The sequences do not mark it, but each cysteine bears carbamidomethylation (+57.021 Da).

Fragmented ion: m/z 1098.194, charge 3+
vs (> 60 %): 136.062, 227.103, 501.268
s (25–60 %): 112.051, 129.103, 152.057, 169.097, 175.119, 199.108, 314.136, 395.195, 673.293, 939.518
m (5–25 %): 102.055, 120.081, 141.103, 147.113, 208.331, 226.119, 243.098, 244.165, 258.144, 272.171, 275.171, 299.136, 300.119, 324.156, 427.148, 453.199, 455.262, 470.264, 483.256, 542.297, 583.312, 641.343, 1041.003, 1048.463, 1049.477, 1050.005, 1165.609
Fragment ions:
* 102.06 = immonium E
* 129.10 = y1-H2O
* 147.11 = y1
* 258.14 = y2-NH3
* 275.17 = y2
* 300.12 = b3
* 324.16 = PEP internal
* 395.20 = PPAE internal
* 453.20 = EPEP internal
* 470.26 = y8^2
* 483.26 = y4-H2O
* 501.27 = y4
* 583.31 = y10^2
* 939.52 = y8
* 1165.61 = y10
Best hit: SPDVNKPT(+79.97)PPPPAEPEPEPAPEPELVPEQK - 0.50 or S(+79.97)PDVNKPTPPPPAEPEPEPAPEPELVPEQK - 0.10 or another sequence or form - 0.40
Precursor neutral mass: 3291.560 Da

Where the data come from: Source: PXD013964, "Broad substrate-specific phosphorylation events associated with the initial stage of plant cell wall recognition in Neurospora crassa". The specimen is from Neurospora crassa. Sample details: strain: FGSC 2489; genotype: wild type; medium: Vogel's salts, pre-grown on 2% sucrose; treatment: D-glucose; dose: 2 mM; time: 2 minute; extract: IMAC phosphopeptide enrichment. Digestion: trypsin. Instrument of acquisition: Q Exactive.